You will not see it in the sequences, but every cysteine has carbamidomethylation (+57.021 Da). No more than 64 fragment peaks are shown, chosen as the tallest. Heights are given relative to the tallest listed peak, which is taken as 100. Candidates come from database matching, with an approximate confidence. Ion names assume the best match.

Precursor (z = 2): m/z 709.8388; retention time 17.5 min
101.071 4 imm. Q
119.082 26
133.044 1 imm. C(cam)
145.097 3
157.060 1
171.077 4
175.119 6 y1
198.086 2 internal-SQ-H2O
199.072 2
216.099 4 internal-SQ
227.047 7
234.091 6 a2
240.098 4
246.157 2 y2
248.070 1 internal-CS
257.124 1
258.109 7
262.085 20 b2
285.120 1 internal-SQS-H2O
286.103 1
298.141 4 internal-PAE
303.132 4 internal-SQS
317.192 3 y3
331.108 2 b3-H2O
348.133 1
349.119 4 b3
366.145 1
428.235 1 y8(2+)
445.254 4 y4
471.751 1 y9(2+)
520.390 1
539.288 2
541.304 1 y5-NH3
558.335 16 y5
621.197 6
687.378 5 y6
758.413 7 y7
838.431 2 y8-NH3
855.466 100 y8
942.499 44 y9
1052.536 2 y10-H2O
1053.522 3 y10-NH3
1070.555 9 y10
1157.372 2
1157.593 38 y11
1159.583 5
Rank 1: TCSQSPAELQAAR
Probability: 0.99
PTMs: only the fixed ones | Elemental formula: C56H95N19O22S | Monoisotopic mass: 1417.6620 Da | Error: +0.8 ppm | Bond coverage: 11 of 12 | Source protein: Zinc finger protein (ACA1_066070, L8H071) | Position in protein: 28-40 | Taxon: Acanthamoeba castellanii | Peptide ends: one end was not made by the enzyme | Residues whose order the peaks leave open: T1-C2

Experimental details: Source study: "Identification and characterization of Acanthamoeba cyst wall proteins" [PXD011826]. Organism(s): Acanthamoeba castellanii str. Neff. Proteomic identification of cyst wall proteins of Acanthamoeba castellanii from purified mature cyst walls. Biological replicates were digested in solution or in gel with trypsin or chymotrypsin and analysed by LC-MS/MS to identify lectin families. Sample conditions: strain: Neff; material: purified mature cyst walls. Proteolysis was carried out with trypsin.